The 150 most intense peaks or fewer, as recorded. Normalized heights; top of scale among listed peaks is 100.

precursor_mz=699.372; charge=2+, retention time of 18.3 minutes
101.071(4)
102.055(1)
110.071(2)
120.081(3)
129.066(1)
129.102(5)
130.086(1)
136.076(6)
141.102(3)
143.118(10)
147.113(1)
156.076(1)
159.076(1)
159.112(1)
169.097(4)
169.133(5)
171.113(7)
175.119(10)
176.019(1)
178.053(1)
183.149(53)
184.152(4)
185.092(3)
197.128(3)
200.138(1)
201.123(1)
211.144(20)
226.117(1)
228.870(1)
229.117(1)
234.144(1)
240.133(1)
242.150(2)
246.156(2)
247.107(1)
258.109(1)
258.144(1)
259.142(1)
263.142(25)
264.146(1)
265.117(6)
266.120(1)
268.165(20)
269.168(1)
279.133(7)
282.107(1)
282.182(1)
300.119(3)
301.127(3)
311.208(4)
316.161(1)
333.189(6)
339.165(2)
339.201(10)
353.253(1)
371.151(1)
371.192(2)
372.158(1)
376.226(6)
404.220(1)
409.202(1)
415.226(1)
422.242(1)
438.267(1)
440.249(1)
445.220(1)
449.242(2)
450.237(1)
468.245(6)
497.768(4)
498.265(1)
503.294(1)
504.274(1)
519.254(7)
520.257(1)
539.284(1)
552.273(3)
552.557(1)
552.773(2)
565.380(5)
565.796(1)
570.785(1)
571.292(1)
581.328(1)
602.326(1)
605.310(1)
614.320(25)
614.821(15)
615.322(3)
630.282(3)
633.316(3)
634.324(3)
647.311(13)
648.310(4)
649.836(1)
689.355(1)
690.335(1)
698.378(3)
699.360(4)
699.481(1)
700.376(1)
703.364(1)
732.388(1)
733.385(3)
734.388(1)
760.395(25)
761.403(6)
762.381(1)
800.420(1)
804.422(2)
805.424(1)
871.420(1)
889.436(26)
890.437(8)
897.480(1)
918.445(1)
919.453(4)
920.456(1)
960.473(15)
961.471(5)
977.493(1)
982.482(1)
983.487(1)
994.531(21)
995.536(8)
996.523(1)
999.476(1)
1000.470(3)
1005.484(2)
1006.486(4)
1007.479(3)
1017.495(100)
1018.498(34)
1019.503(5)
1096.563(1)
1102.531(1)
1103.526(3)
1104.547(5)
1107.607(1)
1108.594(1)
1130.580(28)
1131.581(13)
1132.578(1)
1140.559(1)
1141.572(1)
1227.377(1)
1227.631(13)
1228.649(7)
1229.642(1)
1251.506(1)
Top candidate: VAPLGAELQE[+57.0215]SAR (90%)
PTMs: carbamidomethylation on E10
Molecular formula: C59H100N18O21
Backbone bonds with an ion: 12 of 12
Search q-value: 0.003
Order taken from the database: none
Labelled peaks:
- 175.119: y1
- 246.156: y2
- 333.189: y3
- 519.254: y4
- 647.311: y5
- 760.395: y6
- 889.436: y7
- 445.220: y7++
- 960.473: y8
- 1017.495: y9
- 1130.580: y10
- 565.796: y10++
- 1227.631: y11
- 614.320: y11++
- 649.836: y12++
- 171.113: b2
- 268.165: b3
- 438.267: b5
- 316.161: y3-NH3
- 630.282: y5-NH3
- 871.420: y7-H2O
- 999.476: y9-H2O
- 1000.470: y9-NH3
- 605.310: y11-H2O++
- 143.118: a2
- 129.066: int. GA
- 141.102: int. AP-CO
- 159.076: int. SA
- 169.097: int. AP
- 183.149: int. PL-CO
- 211.144: int. PL
- 242.150: int. LQ
- 258.109: int. GAE
- 282.182: int. APL
- 339.201: int. APLG
- 371.192: int. ELQ
- 468.245: int. PLGAE
- 581.328: int. PLGAEL
- 101.071: Q immonium
- 102.055: E immonium
- 184.152: int. PL-CO isotope
- 269.168: b3 isotope
- 520.257: y4 isotope
- 614.821: y11++ isotope
- 615.322: y11++ 2nd isotope
- 648.310: y5 isotope
- 761.403: y6 isotope
- 890.437: y7 isotope
- 961.471: y8 isotope
- 1018.498: y9 isotope
- 1019.503: y9 2nd isotope
- 1131.581: y10 isotope
- 1132.578: y10 2nd isotope

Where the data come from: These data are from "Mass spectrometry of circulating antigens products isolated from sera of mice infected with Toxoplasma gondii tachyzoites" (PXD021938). The sample: organism: Mus musculus infected with Toxoplasma gondii; material: serum; treatment: infection with T. gondii RH tachyzoites; time: 60 h post-infection; extract: immunoprecipitation with anti-ESA mouse serum, SDS-PAGE. The sample was digested using trypsin. The mass spectrometer was Q Exactive HF.